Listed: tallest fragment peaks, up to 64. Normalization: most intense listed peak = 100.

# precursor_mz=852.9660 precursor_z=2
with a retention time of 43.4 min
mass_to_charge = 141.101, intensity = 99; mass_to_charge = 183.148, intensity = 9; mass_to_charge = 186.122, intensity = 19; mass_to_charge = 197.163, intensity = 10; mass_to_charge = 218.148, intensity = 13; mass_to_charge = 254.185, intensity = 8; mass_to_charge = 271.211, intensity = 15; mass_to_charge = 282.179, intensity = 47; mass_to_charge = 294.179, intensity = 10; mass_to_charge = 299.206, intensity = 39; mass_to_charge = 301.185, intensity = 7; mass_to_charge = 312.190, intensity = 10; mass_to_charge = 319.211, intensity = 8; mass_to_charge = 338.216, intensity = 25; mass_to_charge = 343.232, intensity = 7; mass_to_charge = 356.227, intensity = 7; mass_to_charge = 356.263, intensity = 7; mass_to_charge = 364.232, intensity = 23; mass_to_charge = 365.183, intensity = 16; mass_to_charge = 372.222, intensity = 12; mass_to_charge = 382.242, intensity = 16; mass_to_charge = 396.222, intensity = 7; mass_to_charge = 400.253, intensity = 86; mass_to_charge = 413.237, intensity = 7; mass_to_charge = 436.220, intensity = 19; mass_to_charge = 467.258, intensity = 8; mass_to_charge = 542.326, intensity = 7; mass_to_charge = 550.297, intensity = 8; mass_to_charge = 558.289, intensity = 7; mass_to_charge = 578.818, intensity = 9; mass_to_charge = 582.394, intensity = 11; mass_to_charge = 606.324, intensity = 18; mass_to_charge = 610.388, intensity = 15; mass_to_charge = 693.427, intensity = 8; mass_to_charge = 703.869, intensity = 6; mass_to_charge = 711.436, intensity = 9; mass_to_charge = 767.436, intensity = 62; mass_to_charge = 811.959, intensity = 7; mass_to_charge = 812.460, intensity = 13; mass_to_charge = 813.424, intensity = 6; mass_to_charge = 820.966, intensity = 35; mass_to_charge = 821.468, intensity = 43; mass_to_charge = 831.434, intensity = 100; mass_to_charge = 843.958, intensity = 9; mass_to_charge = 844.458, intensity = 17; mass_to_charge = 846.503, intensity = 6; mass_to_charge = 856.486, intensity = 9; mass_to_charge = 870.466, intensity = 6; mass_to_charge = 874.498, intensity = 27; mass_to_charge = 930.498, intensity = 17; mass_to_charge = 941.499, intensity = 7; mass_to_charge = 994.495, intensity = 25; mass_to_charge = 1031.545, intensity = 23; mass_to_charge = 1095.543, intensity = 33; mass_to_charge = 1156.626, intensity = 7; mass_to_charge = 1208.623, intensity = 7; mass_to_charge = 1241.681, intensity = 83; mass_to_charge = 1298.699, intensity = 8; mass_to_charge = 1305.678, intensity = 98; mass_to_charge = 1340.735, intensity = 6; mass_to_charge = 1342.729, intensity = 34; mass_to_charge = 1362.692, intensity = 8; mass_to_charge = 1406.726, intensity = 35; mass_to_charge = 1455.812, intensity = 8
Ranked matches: {"K(cam)LTPITYPQGLAM(ox)AK": "fairly confident", "(cam)-KLTPITYPQGLAM(ox)AK": "doubtful"}
Molecular formula: C77H129N19O22S | Monoisotopic mass: 1703.9280 Da | Bonds covered: 11 of 14 | From protein: Ras-related C3 botulinum toxin substrate 1 (Rac1, P63001) | Protein's organism: Mus musculus | Neutral mass: 1703.917 Da
Peak labels, taking the likeliest candidate: 218.148 y2 | 271.211 a2 | 282.179 b2-NH3 | 294.179 int. LTP-H2O | 299.206 b2 | 301.185 y3-CH4SO | 312.190 int. LTP | 365.183 y3 | 372.222 y4-CH4SO | 382.242 b3-H2O | 396.222 int. PQGL | 400.253 b3 | 413.237 int. TPIT | 436.220 y4 | 467.258 int. PQGLA | 542.326 y6-CH4SO | 578.818 b10++ | 582.394 a5 | 606.324 y6 | 610.388 b5 | 693.427 b6-H2O | 703.869 y13++ | 711.436 b6 | 767.436 y8-CH4SO | 820.966 prec-CH4SO++ | 821.468 prec-CH4SO++ isotope | 831.434 y8 | 843.958 prec-H2O++ | 844.458 prec-NH3++ | 846.503 a7 | 856.486 b7-H2O | 874.498 b7 | 930.498 y9-CH4SO | 994.495 y9 | 1031.545 y10-CH4SO | 1095.543 y10 | 1156.626 b10 | 1208.623 y11 | 1241.681 y12-CH4SO | 1305.678 y12 | 1342.729 y13-CH4SO | 1406.726 y13 | 1455.812 y14-CH4SO

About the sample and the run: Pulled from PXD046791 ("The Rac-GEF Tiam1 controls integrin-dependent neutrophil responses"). Sample source (organism): Mus musculus. Experimental condition: material: neutrophils; treatment: fMLP; bait GST-Rac1-G15A; extract: GST-Rac1-G15A pull-down, high-pH reversed-phase fractions. Proteins were digested with trypsin. Spectra were acquired by HCD fragmentation; the instrument was Orbitrap Fusion Lumos.